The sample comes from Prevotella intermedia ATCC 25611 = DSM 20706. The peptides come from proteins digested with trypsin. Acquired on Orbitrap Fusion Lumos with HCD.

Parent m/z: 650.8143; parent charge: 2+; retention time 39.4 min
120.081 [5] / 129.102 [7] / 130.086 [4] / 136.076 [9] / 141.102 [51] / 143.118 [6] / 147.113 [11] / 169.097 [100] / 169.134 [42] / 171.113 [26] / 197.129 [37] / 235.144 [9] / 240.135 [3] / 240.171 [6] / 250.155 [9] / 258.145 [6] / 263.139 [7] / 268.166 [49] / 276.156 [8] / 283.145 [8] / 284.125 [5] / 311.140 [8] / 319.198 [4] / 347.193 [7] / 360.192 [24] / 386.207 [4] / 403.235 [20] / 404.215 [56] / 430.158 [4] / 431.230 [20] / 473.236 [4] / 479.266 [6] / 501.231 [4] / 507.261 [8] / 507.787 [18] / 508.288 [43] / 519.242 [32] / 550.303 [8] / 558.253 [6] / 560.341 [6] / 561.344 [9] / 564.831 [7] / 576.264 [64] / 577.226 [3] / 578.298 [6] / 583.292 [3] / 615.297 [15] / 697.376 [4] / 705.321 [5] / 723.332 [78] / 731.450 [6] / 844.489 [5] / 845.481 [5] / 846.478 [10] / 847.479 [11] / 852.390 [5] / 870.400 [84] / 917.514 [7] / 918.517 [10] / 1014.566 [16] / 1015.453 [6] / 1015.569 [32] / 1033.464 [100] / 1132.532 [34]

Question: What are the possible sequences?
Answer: APVYFFGN(+0.98)GAEK - 0.99

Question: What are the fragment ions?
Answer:
- imm(F), 120.081
- y1-H2O, 129.102
- y1-NH3, 130.086
- imm(Y), 136.076
- a2, 141.102
- y1, 147.113
- b2, 169.097
- internal-PV-CO, 169.134
- internal-PV, 197.129
- internal-VY-CO, 235.144
- a3, 240.171
- b3-H2O, 250.155
- y2-H2O, 258.145
- internal-VY, 263.139
- b3, 268.166
- y2, 276.156
- internal-YF-CO, 283.145
- internal-YF, 311.140
- y3, 347.193
- internal-PVY, 360.192
- y4-H2O, 386.207
- a4, 403.235
- y4, 404.215
- b4, 431.230
- y5-H2O, 501.231
- internal-PVYF, 507.261
- y5, 519.242
- a5, 550.303
- y6-H2O, 558.253
- y6, 576.264
- b5, 578.298
- y11 2+, 615.297
- y7-H2O, 705.321
- y7, 723.332
- y8-H2O, 852.390
- y8, 870.400
- y9-H2O, 1015.453
- y9, 1033.464
- y10, 1132.532

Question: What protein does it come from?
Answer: TsaB protein (PI172_0534, A0AAD1BF92), residues 171 to 182; the same sequence is also encoded elsewhere (other genes: 1).